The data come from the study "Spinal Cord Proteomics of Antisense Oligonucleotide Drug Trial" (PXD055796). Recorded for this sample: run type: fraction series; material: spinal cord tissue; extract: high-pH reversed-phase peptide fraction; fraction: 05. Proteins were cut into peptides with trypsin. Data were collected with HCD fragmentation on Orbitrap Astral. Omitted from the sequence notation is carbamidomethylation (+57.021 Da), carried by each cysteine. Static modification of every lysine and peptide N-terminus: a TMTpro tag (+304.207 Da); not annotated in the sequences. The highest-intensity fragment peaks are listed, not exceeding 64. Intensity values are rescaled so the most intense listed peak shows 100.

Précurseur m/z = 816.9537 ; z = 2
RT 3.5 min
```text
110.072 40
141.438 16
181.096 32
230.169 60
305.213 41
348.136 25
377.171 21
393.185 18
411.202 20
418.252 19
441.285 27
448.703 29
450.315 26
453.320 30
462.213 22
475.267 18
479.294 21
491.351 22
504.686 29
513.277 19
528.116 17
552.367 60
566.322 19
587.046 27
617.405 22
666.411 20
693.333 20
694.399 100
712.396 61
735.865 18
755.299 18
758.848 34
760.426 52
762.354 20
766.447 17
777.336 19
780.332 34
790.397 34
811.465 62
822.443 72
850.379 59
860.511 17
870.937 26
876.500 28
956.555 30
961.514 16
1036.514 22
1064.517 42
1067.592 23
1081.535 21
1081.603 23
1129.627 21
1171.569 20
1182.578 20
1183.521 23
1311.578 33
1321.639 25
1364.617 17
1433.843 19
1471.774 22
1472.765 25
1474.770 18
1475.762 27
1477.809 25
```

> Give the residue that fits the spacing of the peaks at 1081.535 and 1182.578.
Difference 101.043, in line with threonine (T) (residue mass 101.048).

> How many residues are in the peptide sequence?
A total of 8 residues.

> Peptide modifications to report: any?
Modifications to report: none.

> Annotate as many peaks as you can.
552.367 -> y2; 712.396 -> y3; 811.465 -> y4; 1067.592 -> y6; 566.322 -> b2; 822.443 -> b4; 1081.535 -> b6; 1182.578 -> b7; 694.399 -> y3-H2O; 1064.517 -> b6-NH3; 305.213 -> tag ion

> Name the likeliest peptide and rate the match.
NFQQVCTK
Reliability: 98%

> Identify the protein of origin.
MOB kinase activator 3C (MOB3C, Q70IA8), residues 146 to 153.